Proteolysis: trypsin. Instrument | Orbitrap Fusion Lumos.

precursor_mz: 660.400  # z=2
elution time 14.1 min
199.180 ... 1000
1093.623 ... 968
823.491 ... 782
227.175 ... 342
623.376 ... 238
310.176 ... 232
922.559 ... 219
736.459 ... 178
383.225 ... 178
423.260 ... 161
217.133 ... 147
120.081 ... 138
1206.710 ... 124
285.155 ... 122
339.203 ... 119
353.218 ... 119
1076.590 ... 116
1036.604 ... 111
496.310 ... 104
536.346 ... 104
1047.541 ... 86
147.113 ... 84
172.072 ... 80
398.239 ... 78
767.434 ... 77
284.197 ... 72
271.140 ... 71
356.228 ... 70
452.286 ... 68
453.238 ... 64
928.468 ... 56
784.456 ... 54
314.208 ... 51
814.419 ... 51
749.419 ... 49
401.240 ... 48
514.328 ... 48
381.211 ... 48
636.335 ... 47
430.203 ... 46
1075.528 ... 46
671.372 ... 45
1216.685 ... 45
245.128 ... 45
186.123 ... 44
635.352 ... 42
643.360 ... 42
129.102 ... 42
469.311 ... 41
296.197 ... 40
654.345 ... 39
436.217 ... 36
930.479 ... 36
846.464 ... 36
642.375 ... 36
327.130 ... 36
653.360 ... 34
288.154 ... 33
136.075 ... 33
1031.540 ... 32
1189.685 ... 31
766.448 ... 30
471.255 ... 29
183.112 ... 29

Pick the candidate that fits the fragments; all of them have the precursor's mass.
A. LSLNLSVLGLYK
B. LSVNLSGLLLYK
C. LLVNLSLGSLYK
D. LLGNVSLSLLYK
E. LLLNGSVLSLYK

Answer: D (LLGNVSLSLLYK). The b and y ion matches total 5 for A, 7 for B, 7 for C, 15 for D and 7 for E.

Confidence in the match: 99%
Marked peaks: 147.11 [y1] | 310.18 [y2] | 423.26 [y3] | 536.35 [y4] | 623.38 [y5] | 736.46 [y6] | 823.49 [y7] | 922.56 [y8] | 1036.60 [y9] | 1093.62 [y10] | 1206.71 [y11] | 227.18 [b2] | 284.20 [b3] | 398.24 [b4] | 784.46 [b8] | 129.10 [y1-H2O] | 1076.59 [y10-NH3] | 1189.69 [y11-NH3] | 381.21 [b4-NH3] | 766.45 [b8-H2O] | 767.43 [b8-NH3] | 199.18 [a2] | 172.07 [internal GN] | 271.14 [internal GNV] | 285.16 [internal LGN] | 288.15 [internal SLS] | 296.20 [internal LSL-H2O] | 314.21 [internal LSL] | 401.24 [internal SLSL] | 136.08 [imm. Y]